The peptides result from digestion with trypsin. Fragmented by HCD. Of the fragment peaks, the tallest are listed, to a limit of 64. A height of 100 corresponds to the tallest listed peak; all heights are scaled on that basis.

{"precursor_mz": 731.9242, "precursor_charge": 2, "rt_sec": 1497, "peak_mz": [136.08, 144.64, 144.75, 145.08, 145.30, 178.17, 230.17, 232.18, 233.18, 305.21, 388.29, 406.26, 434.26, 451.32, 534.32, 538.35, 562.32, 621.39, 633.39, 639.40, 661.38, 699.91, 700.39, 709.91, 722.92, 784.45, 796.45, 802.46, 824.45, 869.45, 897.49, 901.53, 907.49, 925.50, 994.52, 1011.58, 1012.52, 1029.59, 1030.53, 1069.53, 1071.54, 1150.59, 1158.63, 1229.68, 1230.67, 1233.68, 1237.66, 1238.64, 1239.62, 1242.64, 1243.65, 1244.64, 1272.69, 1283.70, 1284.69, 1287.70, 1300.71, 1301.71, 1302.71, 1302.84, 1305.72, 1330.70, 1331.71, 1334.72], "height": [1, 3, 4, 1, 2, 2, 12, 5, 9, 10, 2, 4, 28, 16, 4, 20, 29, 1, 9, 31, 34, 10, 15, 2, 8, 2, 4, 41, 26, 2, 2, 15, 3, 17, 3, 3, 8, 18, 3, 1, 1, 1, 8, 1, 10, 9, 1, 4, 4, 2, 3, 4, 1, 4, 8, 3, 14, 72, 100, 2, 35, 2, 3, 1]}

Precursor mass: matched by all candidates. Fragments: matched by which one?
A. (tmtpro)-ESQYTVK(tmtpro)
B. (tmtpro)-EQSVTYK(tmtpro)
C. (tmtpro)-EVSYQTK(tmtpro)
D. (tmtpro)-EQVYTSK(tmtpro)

D ((tmtpro)-EQVYTSK(tmtpro)).

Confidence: secure, 99%
Fragment ions: y4 = 802.46; b3 = 661.38; y3 = 639.40; b2 = 562.32; b1 = 434.26; b4 = 824.45; y2 = 538.35; y6 = 1029.59; b5 = 925.50; y1 = 451.32; y5 = 901.53; cleaved tag = 305.21; a3 = 633.39; b6 = 1012.52; prec-H2O 2+ = 722.92; a4 = 796.45; a1 = 406.26; a2 = 534.32; b6-H2O = 994.52; y6-H2O = 1011.58; b5-H2O = 907.49; y4-H2O = 784.45; y3-H2O = 621.39; immonium Y = 136.08